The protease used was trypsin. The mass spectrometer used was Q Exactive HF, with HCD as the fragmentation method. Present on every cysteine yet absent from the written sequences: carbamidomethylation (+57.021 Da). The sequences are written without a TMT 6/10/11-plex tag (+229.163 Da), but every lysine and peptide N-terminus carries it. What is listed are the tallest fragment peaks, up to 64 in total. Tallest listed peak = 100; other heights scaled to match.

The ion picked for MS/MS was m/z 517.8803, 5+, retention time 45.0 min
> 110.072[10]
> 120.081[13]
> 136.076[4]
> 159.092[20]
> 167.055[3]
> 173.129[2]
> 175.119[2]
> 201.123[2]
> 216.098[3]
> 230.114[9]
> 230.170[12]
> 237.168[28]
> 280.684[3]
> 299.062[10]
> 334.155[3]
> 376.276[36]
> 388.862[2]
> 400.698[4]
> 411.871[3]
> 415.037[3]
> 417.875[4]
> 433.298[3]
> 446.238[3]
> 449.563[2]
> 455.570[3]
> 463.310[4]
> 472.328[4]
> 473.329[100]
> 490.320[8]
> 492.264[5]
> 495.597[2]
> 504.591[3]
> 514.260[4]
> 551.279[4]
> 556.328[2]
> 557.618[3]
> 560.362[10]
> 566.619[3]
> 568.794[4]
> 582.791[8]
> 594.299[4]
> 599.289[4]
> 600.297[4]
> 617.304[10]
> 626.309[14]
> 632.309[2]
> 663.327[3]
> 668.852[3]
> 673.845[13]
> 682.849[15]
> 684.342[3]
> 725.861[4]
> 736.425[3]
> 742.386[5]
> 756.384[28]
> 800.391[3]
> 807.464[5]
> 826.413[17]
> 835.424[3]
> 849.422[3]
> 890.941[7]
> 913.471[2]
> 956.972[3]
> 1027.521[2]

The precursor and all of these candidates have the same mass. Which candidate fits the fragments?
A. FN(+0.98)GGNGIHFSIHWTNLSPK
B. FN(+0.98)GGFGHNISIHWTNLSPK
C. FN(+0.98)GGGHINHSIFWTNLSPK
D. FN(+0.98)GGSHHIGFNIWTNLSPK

C: FN(+0.98)GGGHINHSIFWTNLSPK. b and y ions with a match: 14 for A, 12 for B, 24 for C and 12 for D.

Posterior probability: 98%
Explained peaks: 473.329 is y2, 376.276 is y1, 756.384 is b12(2+), 237.168 is y2(2+), 159.092 is immonium W, 682.849 is b11(2+), 626.309 is b10(2+), 120.081 is immonium F, 673.845 is b11-H2O(2+), 230.170 is cleaved tag, 617.304 is b10-H2O(2+), 560.362 is y3, 110.072 is immonium H, 582.791 is b9(2+), 890.941 is b14-H2O(2+), 492.264 is b2, 514.260 is b8(2+), 417.875 is b10(3+), 400.698 is b6(2+), 600.297 is b14(3+), 504.591 is b12(3+), 216.098 is int TN, 455.570 is b11(3+), 663.327 is b5, 566.619 is b13(3+), 800.391 is b6, 280.684 is y3(2+), 956.972 is b15(2+), 849.422 is b13(2+), 334.155 is int FW, 173.129 is int SI-CO, 201.123 is int SI, 913.471 is b7, 1027.521 is b8, 388.862 is b9(3+)